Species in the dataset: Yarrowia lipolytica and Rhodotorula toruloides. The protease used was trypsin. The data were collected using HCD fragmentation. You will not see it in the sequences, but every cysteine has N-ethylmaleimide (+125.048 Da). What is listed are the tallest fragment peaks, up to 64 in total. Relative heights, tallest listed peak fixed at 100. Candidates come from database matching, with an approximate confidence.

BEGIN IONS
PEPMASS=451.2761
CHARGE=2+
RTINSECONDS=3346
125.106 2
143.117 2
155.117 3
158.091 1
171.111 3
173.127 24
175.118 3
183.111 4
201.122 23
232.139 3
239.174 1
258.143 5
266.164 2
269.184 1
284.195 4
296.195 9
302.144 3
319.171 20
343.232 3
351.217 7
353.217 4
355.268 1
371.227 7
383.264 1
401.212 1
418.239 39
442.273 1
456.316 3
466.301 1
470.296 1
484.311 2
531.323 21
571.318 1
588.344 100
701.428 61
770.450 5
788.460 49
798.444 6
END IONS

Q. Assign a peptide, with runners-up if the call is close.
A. LSLGLVSGR, near certain, 99%

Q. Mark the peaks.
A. 143.117 (int LG-CO), 158.091 (y1-NH3), 171.111 (int LG), 173.127 (a2), 175.118 (y1), 183.111 (b2-H2O), 201.122 (b2), 232.139 (y2), 258.143 (int SLG), 266.164 (y5(2+)), 284.195 (int LGL), 296.195 (b3-H2O), 302.144 (y3-NH3), 319.171 (y3), 343.232 (a4), 351.217 (y7(2+)), 353.217 (b4-H2O), 371.227 (b4), 383.264 (int LGLV), 401.212 (y4-NH3), 418.239 (y4), 442.273 (precursor-H2O(2+)), 456.316 (a5), 466.301 (b5-H2O), 484.311 (b5), 531.323 (y5), 571.318 (y6-NH3), 588.344 (y6), 701.428 (y7), 770.450 (y8-H2O), 788.460 (y8)

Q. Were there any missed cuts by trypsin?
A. No missed cleavages.

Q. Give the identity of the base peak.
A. The peak at m/z 588.344 comes from y6, that is, the last 6 residues (GLVSGR), charge 1+.

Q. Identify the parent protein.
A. 5-methyltetrahydropteroyltriglutamate--homocysteine S-methyltransferase (Rt10032_c10g4171, A0A511KL18, Rhodotorula toruloides), residues 293 to 301; number of other genes with the same peptide: 3.

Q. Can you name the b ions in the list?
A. b2, b4 and b5.